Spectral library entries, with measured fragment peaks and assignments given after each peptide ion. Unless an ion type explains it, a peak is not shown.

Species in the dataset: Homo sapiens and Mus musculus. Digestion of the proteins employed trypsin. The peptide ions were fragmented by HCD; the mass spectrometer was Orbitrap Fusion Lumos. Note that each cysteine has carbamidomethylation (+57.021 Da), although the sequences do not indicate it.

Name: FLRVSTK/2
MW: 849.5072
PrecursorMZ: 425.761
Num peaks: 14
147.1130 100 y1
233.1652 27 a2
248.1606 14 y2
416.7545 19 p-H2O²⁺
417.2593 24 b3
573.3380 14 y5-NH3
575.3626 11 a5
585.3494 11 b5-H2O
590.3622 28 y5
603.3616 32 b5
676.4142 50 a6
686.4030 33 b6-H2O
703.4450 31 y6
704.4080 55 b6
P(correct): 98%

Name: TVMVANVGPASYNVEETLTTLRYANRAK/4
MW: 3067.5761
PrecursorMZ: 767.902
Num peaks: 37
169.0971 5 int PA
173.1286 53 a2
186.0875 6 int AN
201.1235 33 b2
203.1214 9 int VM-CO
231.1165 6 int VM
285.1561 8 int VAN
332.1642 17 b3
416.1966 9 int MVAN
431.2328 8 b4
502.2696 5 b5
597.3419 9 y10²⁺
616.3128 8 b6
653.8835 8 y11²⁺
698.3582 6 b7-NH3
704.4063 17 y12²⁺
715.3805 13 b7
755.3798 7 b8-NH3
772.4030 9 b8
785.4084 16 y21³⁺
824.4426 6 y14-H2O²⁺
833.4493 78 y14²⁺
882.9839 39 y15²⁺
931.4896 10 y16-NH3²⁺
940.0005 88 y16²⁺
1012.5241 22 y17-H2O²⁺
1013.0254 100 y17-NH3²⁺
1021.5361 27 y17²⁺
1056.5408 10 y18-NH3²⁺
1065.0525 40 y18²⁺
1100.5713 15 y19²⁺
1140.5891 7 y20-NH3²⁺
1149.0969 44 y20²⁺
1168.6058 6 y21-H2O²⁺
1169.0975 10 y21-NH3²⁺
1177.6080 61 y21²⁺
1227.1436 7 y22²⁺
P(correct): 99%

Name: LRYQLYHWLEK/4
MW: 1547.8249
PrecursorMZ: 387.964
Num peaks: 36
147.1129 27 y1
159.0918 28 immonium W
253.1662 100 b2-NH3
258.1451 28 y2-H2O
270.1928 49 b2
272.1761 10 int WL-CO
273.1349 8 int YH-CO
276.1557 22 y2
279.6500 6 y4-NH3²⁺
296.1508 8 int HW-CO
300.1709 7 int WL
301.1299 24 int YH
320.1721 6 int RY
324.1459 17 int HW
356.6929 30 y5²⁺
405.2612 6 a3
414.2140 8 int LYH
429.2142 6 y6-H2O²⁺
433.2560 13 b3
437.2298 6 int HWL
438.2249 23 y6²⁺
448.2305 11 int RYQ
479.2537 10 y10³⁺
487.2091 13 int YHW
494.7664 7 y7²⁺
533.3195 12 a4
544.2883 8 b4-NH3
550.2829 19 y8-NH3²⁺
561.3145 29 b4
566.2722 10 int HWLE
572.2945 6 b8-NH3²⁺
575.3187 47 y4
600.2927 6 int LYHW
712.3773 28 y5
837.4609 6 b6
875.4396 11 y6
P(correct): 99%

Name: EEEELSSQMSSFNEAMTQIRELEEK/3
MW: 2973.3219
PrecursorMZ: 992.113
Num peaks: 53
147.1128 6 y1
216.0981 8 int SQ
231.0978 23 a2
241.0821 65 b2-H2O
243.1342 8 int EL
258.1453 7 y2-H2O
259.0928 79 b2
276.1557 18 y2
354.1664 10 int EEL-H2O
370.1248 48 b3-H2O
372.1770 16 int EEL
387.1881 8 y3-H2O
388.1354 22 b3
434.1711 5 int SSQM
499.1677 37 b4-H2O
517.1781 22 b4
518.2822 7 y4
602.2667 7 a5
612.2514 10 b5-H2O
630.2619 10 b5
674.3517 5 y11²⁺
699.2830 11 b6-H2O
795.8926 7 y13²⁺
803.4263 22 y6
869.4266 13 y14²⁺
912.9438 22 y15²⁺
916.5086 14 y7
947.9503 6 y16-NH3²⁺
956.4590 53 y16²⁺
1013.4733 9 y17-NH3²⁺
1021.9796 61 y17²⁺
1044.5684 13 y8
1077.0027 9 y18-H2O²⁺
1077.4974 25 y18-NH3²⁺
1086.0087 20 y18²⁺
1121.0182 10 y19-NH3²⁺
1129.5250 59 y19²⁺
1145.6162 27 y9
1164.0361 11 y20-H2O²⁺
1164.5333 21 y20-NH3²⁺
1173.0405 100 y20²⁺
1220.5798 6 y21-H2O²⁺
1229.5823 37 y21²⁺
1276.6543 27 y10
1294.1031 17 y22²⁺
1347.6924 27 y11
1350.1212 6 y23-NH3²⁺
1358.6244 9 y23²⁺
1476.7355 11 y12
1590.7773 21 y13
1737.8450 9 y14
1824.8761 11 y15
1911.9064 12 y16
P(correct): 99%

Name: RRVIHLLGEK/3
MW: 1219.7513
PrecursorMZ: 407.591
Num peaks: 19
147.1129 100 y1
258.1449 5 y2-H2O
323.2011 15 b5-NH3²⁺
331.7144 25 b5²⁺
333.1771 5 y3
379.7429 9 b6-NH3²⁺
388.2562 22 b6²⁺
401.5876 6 p-H2O³⁺
401.9170 9 p-NH3³⁺
444.7985 14 b7²⁺
446.2615 4 y4
464.7954 4 b8-NH3²⁺
473.3091 30 b8²⁺
508.3354 6 b4-NH3
523.8328 35 y9-H2O²⁺
537.8303 42 b9²⁺
559.3439 3 y5
645.3936 8 b5-NH3
662.4208 3 b5
P(correct): 99%

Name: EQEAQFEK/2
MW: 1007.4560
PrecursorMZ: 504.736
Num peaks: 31
147.1128 23 y1
200.1030 6 int AQ
240.0981 78 b2-H2O
241.0820 14 b2-NH3
249.1235 3 int FE-CO
258.1087 9 b2
258.1451 16 y2-H2O
276.1557 21 y2
277.1186 5 int FE
311.1353 10 int QEA-H2O
329.1458 8 int QEA
347.1718 3 int AQF
369.1407 34 b3-H2O
405.1771 4 int QFE
423.2241 62 y3
431.2088 10 y7-H2O²⁺
440.1780 18 b4-H2O
457.2047 2 int QEAQ
476.2143 5 int EAQF
533.2722 12 y4-H2O
534.2564 27 y4-NH3
551.2827 31 y4
568.2362 3 b5-H2O
604.3088 2 y5-H2O
622.3195 73 y5
715.3048 4 b6-H2O
733.3514 22 y6-H2O
734.3417 5 y6-NH3
751.3618 100 y6
862.3935 13 y7-NH3
879.4205 3 y7
P(correct): 99%